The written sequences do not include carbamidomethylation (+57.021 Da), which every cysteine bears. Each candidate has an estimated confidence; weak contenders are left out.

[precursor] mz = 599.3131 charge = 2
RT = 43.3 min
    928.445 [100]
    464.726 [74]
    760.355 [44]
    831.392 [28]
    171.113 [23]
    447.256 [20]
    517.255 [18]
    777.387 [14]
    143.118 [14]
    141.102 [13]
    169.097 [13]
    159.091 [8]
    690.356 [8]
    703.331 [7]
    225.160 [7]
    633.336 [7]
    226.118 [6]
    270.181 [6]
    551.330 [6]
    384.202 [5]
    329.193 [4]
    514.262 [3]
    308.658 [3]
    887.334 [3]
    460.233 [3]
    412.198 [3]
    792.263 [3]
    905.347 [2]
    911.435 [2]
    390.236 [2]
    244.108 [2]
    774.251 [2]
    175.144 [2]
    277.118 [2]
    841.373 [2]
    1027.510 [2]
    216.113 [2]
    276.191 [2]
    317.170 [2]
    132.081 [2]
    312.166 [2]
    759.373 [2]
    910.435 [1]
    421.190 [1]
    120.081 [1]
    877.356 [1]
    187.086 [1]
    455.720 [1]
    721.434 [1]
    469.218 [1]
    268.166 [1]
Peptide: GLVPAGWGMGPR
Match confidence: near certain, 99%
Calculated monoisotopic mass: 1196.6124 Da; Matched intensity: 78%; Bonds covered: 8 of 11
Explained peaks: y9 (928.445), y9^2 (464.726), y7 (760.355), y8 (831.392), b2 (171.113), y5 (517.255), a2 (143.118), internal PA-CO (141.102), internal PA (169.097), immonium W (159.091), y6 (703.331), internal PAG (226.118), b3 (270.181), y3 (329.193), y10^2 (514.262), y4 (460.233), internal PAGW (412.198), internal GW (244.108), y10 (1027.510), internal GW-CO (216.113), y3-NH3 (312.166), internal PAGWG (469.218), internal VPA (268.166)

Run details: Derived from Homo sapiens. The fragmentation method was HCD.